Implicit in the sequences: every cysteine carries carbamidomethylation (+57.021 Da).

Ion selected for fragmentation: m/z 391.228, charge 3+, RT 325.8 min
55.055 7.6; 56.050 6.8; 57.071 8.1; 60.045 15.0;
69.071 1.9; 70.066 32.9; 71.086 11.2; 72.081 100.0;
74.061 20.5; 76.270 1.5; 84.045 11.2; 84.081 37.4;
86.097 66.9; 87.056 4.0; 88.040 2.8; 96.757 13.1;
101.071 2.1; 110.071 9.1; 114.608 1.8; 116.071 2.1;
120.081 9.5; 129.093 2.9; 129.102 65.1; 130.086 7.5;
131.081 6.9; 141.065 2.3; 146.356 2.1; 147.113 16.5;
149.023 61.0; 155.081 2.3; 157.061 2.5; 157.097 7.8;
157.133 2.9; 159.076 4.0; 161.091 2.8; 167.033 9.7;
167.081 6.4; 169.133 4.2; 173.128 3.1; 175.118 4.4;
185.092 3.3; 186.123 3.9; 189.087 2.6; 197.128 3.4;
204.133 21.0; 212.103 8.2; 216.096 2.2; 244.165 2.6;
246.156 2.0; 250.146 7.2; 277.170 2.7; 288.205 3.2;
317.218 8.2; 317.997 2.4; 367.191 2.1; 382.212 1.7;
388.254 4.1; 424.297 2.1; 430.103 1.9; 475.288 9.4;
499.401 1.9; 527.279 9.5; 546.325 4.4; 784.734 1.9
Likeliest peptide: SDKPVVASALGK
Probability correct: 99%
Runners-up: none
Elemental formula: C51H90N14O17; Theoretical neutral mass: 1170.6608 Da; Explained intensity: 64%; Cleavages seen: 7 of 11; Neutral mass: 1170.662 Da
Identified fragments: {"a1": 60.05, "imm. P": 70.07, "imm. V": 72.08, "y1++": 74.06, "imm. K-NH3": 84.08, "imm. L/I": 86.10, "imm. D": 88.04, "y1-H2O": 129.10, "y1-NH3": 130.09, "int AS-CO": 131.08, "int AS-H2O": 141.07, "y1": 147.11, "int AS": 159.08, "int PV-CO": 169.13, "y2-H2O": 186.12, "int PV": 197.13, "y2": 204.13, "y3": 317.22, "y4": 388.25, "y5": 475.29, "b5": 527.28, "y6": 546.33}

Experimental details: Organism(s): Trichoplax sp. H2. Experimental condition: material: whole animals. Digestion enzyme: trypsin. Mass spectrometer: Q Exactive. Fragmentation method: HCD.